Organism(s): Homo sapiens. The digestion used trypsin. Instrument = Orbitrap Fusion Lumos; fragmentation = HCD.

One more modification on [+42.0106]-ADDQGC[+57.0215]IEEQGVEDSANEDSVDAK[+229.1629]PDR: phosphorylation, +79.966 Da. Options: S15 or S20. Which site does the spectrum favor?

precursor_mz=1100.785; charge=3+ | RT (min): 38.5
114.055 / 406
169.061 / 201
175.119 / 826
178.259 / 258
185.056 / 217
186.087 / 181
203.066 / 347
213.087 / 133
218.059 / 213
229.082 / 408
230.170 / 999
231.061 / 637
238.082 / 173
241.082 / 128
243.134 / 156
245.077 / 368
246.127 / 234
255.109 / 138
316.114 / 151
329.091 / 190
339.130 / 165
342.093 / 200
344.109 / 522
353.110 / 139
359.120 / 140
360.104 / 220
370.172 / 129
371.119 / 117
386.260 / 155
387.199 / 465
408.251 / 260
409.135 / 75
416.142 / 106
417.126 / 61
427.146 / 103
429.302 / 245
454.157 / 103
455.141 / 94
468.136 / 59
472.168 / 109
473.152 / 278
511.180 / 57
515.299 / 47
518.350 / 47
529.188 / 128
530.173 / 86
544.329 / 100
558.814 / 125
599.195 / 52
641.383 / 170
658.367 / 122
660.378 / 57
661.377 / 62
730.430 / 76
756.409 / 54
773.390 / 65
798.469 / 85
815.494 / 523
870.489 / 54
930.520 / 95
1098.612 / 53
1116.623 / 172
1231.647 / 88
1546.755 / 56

The observation of y8++ at 558.814, y8+ at 1116.623 and y9+ at 1231.647 is consistent with S15 and inconsistent with S20. The site is S15, and the peptide is written [+42.0106]-ADDQGC[+57.0215]IEEQGVEDS[+79.9663]ANEDSVDAK[+229.1629]PDR.

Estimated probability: 90%
Identified fragments:
114.055 → b1+
175.119 → y1+
229.082 → b2+
230.170 → whole tag
316.114 → a3+
344.109 → b3+
359.120 → DDQ internal
370.172 → y3-NH3+
387.199 → y3+
408.251 → y5++
416.142 → DDQG internal
454.157 → b4-H2O+
455.141 → b4-NH3+
472.168 → b4+
511.180 → b5-H2O+
515.299 → y7++
529.188 → b5+
544.329 → DAK[+229.1629] internal
558.814 → y8++
641.383 → DAK[+229.1629]P internal
773.390 → y12++
798.469 → y5-NH3+
815.494 → y5+
930.520 → y6+
1098.612 → y8-H2O+
1116.623 → y8+
1231.647 → y9+